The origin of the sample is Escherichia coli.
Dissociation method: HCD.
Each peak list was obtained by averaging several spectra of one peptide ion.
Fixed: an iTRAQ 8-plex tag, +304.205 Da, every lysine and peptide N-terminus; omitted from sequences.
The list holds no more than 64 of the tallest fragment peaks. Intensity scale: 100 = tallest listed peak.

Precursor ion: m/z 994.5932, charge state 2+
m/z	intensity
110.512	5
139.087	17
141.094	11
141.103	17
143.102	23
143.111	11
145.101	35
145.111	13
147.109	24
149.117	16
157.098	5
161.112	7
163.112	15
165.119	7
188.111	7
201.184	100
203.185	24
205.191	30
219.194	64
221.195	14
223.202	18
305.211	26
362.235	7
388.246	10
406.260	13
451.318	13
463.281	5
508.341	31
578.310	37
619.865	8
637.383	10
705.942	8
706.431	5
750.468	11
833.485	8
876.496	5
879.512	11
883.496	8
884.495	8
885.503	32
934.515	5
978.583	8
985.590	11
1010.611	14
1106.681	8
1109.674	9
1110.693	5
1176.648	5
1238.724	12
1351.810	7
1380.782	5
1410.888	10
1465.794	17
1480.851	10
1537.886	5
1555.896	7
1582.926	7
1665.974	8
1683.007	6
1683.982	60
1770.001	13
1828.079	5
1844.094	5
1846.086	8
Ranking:
1. TGDKVELEGK (secure)
Chemical formula: C66[13C]21H150N21[15N]3O27
Theoretical neutral mass: 1987.1718 Da
Explained intensity: 28%
Backbone bonds with an ion: 9 of 9
Protein's organism: Escherichia coli
Residues whose order the peaks leave open: none
Interpreted peaks: 451.318 y1, 508.341 y2, 637.383 y3, 750.468 y4, 879.512 y5, 978.583 y6, 1410.888 y7, 705.942 y7^2+, 1582.926 y9, 406.260 b1, 463.281 b2, 578.310 b3, 1010.611 b4, 1109.674 b5, 1238.724 b6, 619.865 b6^2+, 1351.810 b7, 1480.851 b8, 1537.886 b9, 985.590 parent-H2O^2+, 305.211 whole tag, 1110.693 b5 isotope